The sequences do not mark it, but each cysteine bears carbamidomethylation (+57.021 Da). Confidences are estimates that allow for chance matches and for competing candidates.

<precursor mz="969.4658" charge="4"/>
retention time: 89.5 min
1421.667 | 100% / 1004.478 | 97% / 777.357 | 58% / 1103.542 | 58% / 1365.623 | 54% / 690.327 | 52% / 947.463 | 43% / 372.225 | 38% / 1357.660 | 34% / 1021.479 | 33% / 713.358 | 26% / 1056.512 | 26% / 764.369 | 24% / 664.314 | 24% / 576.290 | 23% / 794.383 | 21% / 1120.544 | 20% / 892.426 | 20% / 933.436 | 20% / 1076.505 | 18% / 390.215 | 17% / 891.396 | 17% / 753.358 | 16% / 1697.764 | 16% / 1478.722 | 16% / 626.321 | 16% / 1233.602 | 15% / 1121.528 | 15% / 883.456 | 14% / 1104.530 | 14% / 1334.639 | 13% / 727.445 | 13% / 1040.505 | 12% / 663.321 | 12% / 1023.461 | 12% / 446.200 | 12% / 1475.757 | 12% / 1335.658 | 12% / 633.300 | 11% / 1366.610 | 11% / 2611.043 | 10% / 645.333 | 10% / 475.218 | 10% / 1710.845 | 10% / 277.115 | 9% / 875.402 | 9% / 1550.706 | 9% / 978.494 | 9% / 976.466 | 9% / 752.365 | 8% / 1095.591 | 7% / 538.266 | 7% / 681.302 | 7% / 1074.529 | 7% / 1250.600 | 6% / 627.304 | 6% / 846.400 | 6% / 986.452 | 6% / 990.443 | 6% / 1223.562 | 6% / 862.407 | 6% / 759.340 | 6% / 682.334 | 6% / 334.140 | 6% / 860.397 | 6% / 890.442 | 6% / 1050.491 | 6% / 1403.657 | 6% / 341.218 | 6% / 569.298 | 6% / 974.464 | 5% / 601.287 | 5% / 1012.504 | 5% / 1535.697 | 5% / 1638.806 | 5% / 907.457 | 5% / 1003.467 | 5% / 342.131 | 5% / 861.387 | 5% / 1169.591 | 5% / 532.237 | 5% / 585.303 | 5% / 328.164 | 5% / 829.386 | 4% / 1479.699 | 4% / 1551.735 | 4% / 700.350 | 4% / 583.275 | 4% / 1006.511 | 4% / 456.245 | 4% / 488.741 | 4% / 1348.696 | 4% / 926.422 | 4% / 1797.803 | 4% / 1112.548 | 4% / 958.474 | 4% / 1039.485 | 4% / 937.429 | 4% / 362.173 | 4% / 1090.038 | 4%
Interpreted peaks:
372.23 → y3 +PQK
576.29 → y5 +GM(ox)
633.30 → y6 +G
690.33 → y7 +G
777.36 → y8 +S
890.44 → y9 +L
947.46 → y10 +G
1076.51 → y11 +E
1223.56 → y12 +F
1421.67 → y14 +PT
1550.71 → y15 +E
1697.76 → y16 +F
664.31 → b7
862.41 → b9 +PT
933.44 → b10 +A
1004.48 → b11 +A
1103.54 → b12 +V
1250.60 → b13 +F
1365.62 → b14 +D
1478.72 → b15 +L
569.30 → y6-64
626.32 → y7-64
713.36 → y8-64
759.34 → y8-18
883.46 → y10-64
1012.50 → y11-64
1403.66 → y14-18
1104.53 → y21-18(2+)
986.45 → b11-18
974.46 → b21-18(2+)
277.12 → int(FE)
334.14 → int(FEG)
341.22 → int(QIV)
475.22 → int(FEPT)
532.24 → int(PTFEG)
Call: IGGPDHSPTAAVFDLGGGSTQIVFEPTFEGLSGGGM(ox)PQK
Probability: 90%
Next best: -
Mods: oxidation on M36
Explained intensity: 57%
Bonds covered: 20 of 38
Protein: guanosine-diphosphatase (SMACR_02571, A0A8S8ZS18)
Location: 261-299
Species: Sordaria macrospora
Residues the ladder does not order: I1-S7, P8-T9, G16-V23, P26-T27, G35-M36, P37-K39

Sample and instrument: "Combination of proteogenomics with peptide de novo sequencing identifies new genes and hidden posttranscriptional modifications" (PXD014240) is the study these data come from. Taxon: Sordaria macrospora. The sample: strain: R19027 (wild type); genotype: wild type; genome: PRJNA391581; material: mycelium; time: 7 days; medium: BMM liquid medium; method: trypsin digestion, pH 8. Proteins were proteolysed with trypsin.